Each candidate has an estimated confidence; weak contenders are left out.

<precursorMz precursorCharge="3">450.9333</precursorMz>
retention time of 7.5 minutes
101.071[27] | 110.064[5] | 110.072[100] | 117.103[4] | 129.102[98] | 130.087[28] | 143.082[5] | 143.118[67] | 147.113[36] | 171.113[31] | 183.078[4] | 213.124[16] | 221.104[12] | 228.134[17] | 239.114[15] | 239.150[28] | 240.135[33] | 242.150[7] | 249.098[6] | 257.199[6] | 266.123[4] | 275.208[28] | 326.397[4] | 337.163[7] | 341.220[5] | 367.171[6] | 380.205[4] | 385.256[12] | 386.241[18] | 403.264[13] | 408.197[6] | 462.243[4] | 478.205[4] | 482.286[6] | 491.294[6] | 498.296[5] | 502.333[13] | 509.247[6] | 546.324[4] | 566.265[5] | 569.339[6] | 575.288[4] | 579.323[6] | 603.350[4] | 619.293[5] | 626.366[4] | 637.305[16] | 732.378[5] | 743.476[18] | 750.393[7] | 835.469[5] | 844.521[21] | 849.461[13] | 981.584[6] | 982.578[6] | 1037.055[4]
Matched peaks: y1 (147.113) | y2 (275.208) | y3 (403.264) | y4 (502.333) | y7 (743.476) | y8 (844.521) | y9 (981.584) | y9++ (491.294) | y12++ (626.366) | b2 (171.113) | b3 (242.150) | b9 (849.461) | y1-H2O (129.102) | y1-NH3 (130.087) | y2-H2O (257.199) | y3-H2O (385.256) | y3-NH3 (386.241) | y9-H2O++ (482.286) | y10-H2O++ (546.324) | a2 (143.118) | int. AA (143.082) | int. HT-H2O (221.104) | int. VQ (228.134) | int. HT (239.114) | int. QH (266.123) | int. AQH (337.163) | int. IVQ (341.220) | int. QHT (367.171) | int. AAQH (408.197) | immonium Q (101.071) | immonium H (110.072)
Potential peptides: {"VAAQHTGAIVQKK": "firm, 99%"}
Modified residues: none
Molecular formula: C59H103N19O17
Mass error: +0.1 ppm
Matched intensity: 76%
Backbone bonds with an ion: 10 of 12
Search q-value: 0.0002
Observed mass: 1349.778 Da
Residues the ladder does not order: G7-I9

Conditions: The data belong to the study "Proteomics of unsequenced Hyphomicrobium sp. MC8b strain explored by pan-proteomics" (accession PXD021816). The sample was obtained from Hyphomicrobium sp. MC8b. Sample details: strain: MC8b; material: cells; medium: mineral minimal medium; time: exponential phase; genome: PRJEB40967. The enzyme used for digestion was trypsin. The peptides were measured on Q Exactive HF.